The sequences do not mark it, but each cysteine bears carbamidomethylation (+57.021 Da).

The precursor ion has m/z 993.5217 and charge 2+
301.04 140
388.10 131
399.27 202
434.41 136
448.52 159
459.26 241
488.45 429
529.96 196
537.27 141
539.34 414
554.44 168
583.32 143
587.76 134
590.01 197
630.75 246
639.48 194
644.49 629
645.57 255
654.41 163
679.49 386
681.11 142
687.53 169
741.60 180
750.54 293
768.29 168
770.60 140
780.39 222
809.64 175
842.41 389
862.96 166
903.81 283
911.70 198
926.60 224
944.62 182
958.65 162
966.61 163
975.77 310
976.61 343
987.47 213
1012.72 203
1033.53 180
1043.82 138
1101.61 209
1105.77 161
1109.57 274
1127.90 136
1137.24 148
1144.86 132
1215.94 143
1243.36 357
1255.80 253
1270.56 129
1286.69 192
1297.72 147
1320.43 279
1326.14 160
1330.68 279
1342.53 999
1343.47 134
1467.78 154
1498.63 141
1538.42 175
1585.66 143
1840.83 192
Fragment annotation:
- b4, 399.27
- y4, 488.45
- b6-H2O, 539.34
- b7-NH3, 639.48
- y6, 644.49
- y6 M+1, 645.57
- b9, 842.41
- y10, 1043.82
- y11, 1144.86
- y12, 1215.94
- b13, 1243.36
- y13, 1330.68
- b14, 1342.53
- b14 M+1, 1343.47
- b16, 1498.63
Putative peptide: [Gln->pyro-Glu]-QGMVASVDATATQVGVDILK
Conf.: 0.90
Modified residues: cyclisation to pyroglutamate on the N-terminus; Monoisotopic mass: 1985.0139 Da; Mass error: +7.5 ppm; Bond coverage: 8 of 19; From protein: Glutathione hydrolase proenzyme (ggt, P18956); Position in protein: 48-67; Organism: Escherichia coli; Observed mass: 1985.029 Da; Order taken from the database: Q1-V4, A5-V7, A11-Q13, G15-V16, D17-K20

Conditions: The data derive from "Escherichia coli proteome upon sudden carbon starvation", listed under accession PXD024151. The sample is from Escherichia coli. Sample details: material: cells. The protease here was trypsin. The mass spectrometer used was LTQ Orbitrap Elite, with CID as the fragmentation method. Expect fragment mass errors of up to 0.5 m/z.